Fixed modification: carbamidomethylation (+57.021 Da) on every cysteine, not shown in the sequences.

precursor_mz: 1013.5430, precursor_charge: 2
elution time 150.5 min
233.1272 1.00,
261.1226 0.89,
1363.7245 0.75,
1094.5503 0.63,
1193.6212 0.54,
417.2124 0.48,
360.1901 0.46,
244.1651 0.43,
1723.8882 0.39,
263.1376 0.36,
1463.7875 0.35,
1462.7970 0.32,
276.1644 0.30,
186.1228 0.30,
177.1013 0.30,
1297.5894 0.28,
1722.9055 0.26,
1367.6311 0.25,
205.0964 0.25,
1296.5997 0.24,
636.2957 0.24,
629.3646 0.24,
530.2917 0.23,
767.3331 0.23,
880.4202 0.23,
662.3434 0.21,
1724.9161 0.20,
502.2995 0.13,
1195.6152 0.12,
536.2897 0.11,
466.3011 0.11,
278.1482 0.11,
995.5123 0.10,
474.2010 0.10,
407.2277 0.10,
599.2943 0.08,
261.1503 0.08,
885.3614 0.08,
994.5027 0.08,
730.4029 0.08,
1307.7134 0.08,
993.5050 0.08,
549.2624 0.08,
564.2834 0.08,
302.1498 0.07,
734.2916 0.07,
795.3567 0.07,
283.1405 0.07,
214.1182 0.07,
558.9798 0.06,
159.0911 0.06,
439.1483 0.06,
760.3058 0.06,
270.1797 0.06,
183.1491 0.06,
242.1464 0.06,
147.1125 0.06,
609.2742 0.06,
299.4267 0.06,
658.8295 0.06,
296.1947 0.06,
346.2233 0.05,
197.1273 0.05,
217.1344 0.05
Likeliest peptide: GFVPYVGIVTILMNDYPK
Certainty: 0.99
Alternative assignments: none in contention
Mods: none
Monoisotopic mass: 2025.0645 Da
Precursor mass error: +3.4 ppm
Share of listed intensity explained: 47%
Bonds covered: 13 of 17
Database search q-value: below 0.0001
From protein: Signal peptidase complex catalytic subunit SEC11 (MEDL_33669, A0A8S3SJ12)
Organism: Mytilus edulis
Precursor neutral mass: 2025.071 Da
Stretches of unproven order: G1-F2, P4-Y5, G7-I8, N14-D15
Fragment annotation: {"y(1)": 147.11, "a(2)": 177.10, "b(2)": 205.10, "y(2)": 244.17, "int. VGI": 270.18, "int. VPY": 360.19, "y(3)": 407.23, "int. PYVG": 417.21, "int. LMND": 474.20, "int. PYVGI": 530.29, "b(5)": 564.28, "int. PYVGIV": 629.36, "y(5)": 636.30, "y(6)": 767.33, "y(7)": 880.42, "y(8)": 993.51, "y(8) isotope": 994.50, "y(8) 2nd isotope": 995.51, "y(9)": 1094.55, "y(10)": 1193.62, "y(12)": 1363.72, "y(13)": 1462.80, "y(15)": 1722.91}

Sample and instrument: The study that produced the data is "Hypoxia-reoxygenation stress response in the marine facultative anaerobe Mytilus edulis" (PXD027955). The origin of the sample is Mytilus edulis. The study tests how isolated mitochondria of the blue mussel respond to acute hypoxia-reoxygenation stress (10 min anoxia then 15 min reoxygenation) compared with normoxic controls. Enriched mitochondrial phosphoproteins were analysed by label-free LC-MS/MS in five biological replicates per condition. Experimental condition: material: digestive gland mitochondria; extract: phosphoprotein enrichment; treatment: hypoxia-reoxygenation (10 min anoxia, 15 min reoxygenation). Proteins were subjected to digestion with trypsin. Instrument: Q Exactive.